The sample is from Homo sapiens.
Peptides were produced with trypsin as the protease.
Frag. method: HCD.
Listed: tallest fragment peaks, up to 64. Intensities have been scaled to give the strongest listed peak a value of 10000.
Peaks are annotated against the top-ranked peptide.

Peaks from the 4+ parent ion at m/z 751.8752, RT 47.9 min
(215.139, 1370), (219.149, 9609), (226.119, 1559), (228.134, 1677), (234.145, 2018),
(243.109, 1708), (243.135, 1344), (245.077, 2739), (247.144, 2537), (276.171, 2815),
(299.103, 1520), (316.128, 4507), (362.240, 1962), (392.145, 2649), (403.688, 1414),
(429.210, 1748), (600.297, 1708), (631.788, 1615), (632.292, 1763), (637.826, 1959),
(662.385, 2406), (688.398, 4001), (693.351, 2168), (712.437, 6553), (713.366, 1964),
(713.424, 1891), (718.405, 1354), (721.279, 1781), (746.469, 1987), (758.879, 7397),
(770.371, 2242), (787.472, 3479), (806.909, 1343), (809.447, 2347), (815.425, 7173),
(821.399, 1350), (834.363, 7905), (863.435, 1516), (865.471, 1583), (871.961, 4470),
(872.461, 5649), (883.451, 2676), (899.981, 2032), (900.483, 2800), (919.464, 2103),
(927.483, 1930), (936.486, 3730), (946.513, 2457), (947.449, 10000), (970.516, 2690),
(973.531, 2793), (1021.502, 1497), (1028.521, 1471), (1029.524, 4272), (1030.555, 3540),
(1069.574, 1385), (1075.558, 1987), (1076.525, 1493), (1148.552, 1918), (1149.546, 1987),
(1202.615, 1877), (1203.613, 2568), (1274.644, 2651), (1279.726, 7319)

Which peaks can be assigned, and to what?
947.449 b9; 834.363 b8; 758.879 y13++; 815.425 y14++; 872.461 y15++ isotope; 316.128 WE internal; 871.961 y15++; 1029.524 y17++; 936.486 y16++; 245.077 ED internal; 883.451 b9-CH4SO; 1274.644 y11; 1203.613 y10; 946.513 y8; 662.385 y6; 809.447 y7; 770.371 b8-CH4SO; 693.351 y12-NH3++; 234.145 y2; 1075.558 y9; 362.240 y3; 637.826 y11++; 927.483 y16-H2O++; 721.279 b7; 632.292 b11++ isotope; 429.210 IWE internal; 243.109 NQ internal; 228.134 LN internal; 631.788 b11++; 863.435 y15-NH3++; 215.139 EL-CO internal; 243.135 EL internal; 806.909 y14-NH3++

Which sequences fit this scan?
SM[+15.9949]GGKEDLIWELLNQAQEHFGKDKSK
Confidence: very high, 99%